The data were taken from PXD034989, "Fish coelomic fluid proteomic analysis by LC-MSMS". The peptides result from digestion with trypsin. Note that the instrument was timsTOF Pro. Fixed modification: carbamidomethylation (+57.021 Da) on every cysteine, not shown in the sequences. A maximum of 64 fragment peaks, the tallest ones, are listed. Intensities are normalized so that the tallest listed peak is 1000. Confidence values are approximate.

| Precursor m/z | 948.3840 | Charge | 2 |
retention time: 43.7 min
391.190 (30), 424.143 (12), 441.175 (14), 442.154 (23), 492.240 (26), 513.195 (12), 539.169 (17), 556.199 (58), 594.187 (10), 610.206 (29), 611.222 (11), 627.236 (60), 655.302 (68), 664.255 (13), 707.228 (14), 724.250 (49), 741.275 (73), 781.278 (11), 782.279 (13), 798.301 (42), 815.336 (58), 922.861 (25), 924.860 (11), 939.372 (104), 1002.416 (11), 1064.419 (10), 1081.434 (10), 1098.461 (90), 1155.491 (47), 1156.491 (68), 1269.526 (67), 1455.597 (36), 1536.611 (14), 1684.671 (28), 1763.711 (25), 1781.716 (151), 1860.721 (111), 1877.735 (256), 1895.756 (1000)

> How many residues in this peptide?
It contains 16 residues.

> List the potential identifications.
NPDNDANGPWCYTTDR (confidence 99%)

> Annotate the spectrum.
y3 391.190, b4-17 424.143, b4 441.175, int(PDND) 442.154, y4 492.240, int(PDNDA) 513.195, b5-17 539.169, b5 556.199, b6-17 610.206, b6 627.236, y5 655.302, b7-17 724.250, b7 741.275, b8-17 781.278, b8 798.301, y6 815.336, parent-18^2 939.372, b10-17 1064.419, b10 1081.434, y8 1098.461, y9 1155.491, y10 1269.526, y12 1455.597, y14 1684.671, y15-18 1763.711, y15 1781.716, parent 1895.756

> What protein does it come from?
Plasminogen (LOC115174819, A0A673Z8P0, Salmo trutta), residues 556 to 571.